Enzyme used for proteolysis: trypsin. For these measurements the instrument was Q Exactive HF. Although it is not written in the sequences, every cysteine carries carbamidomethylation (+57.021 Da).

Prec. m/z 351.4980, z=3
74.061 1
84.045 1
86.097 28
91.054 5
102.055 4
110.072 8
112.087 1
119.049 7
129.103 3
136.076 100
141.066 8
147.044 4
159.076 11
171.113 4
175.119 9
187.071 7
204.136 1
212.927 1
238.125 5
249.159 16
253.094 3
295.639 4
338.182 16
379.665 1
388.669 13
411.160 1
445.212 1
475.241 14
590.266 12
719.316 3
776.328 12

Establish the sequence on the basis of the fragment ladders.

Precursor (3+) at m/z 351.4980: neutral mass 1051.472 Da.

In the y series, reading runs from the C-terminus and begins at water plus a proton (19.018):
y1 175.119: +156.101 = R
y2 338.182: +163.063 = Y
y3 475.241: +137.059 = H
y4 590.266: +115.025 = D
y5 719.316: +129.050 = E
y6 776.328: +57.012 = G
Final y -> MH+: 276.15 = a gap that could be L/I + Y

Putting the steps together: <gap 276.15>GEDHYR. This is not a full sequence.

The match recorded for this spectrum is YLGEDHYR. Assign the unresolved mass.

276.15 = YL (calculated 276.147)
Whole peptide: calculated 1051.472 Da, measured 1051.472.

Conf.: confident
Assigned peaks: 84.045 immonium E-H2O; 86.097 immonium L/I; 102.055 immonium E; 110.072 immonium H; 112.087 immonium R-NH3; 136.076 immonium Y; 159.076 GE-CO internal; 171.113 LG internal; 175.119 y1; 187.071 GE internal; 238.125 y3(2+); 249.159 a2; 253.094 DH internal; 295.639 y4(2+); 338.182 y2; 379.665 y6-H2O(2+); 388.669 y6(2+); 445.212 y7(2+); 475.241 y3; 590.266 y4; 719.316 y5; 776.328 y6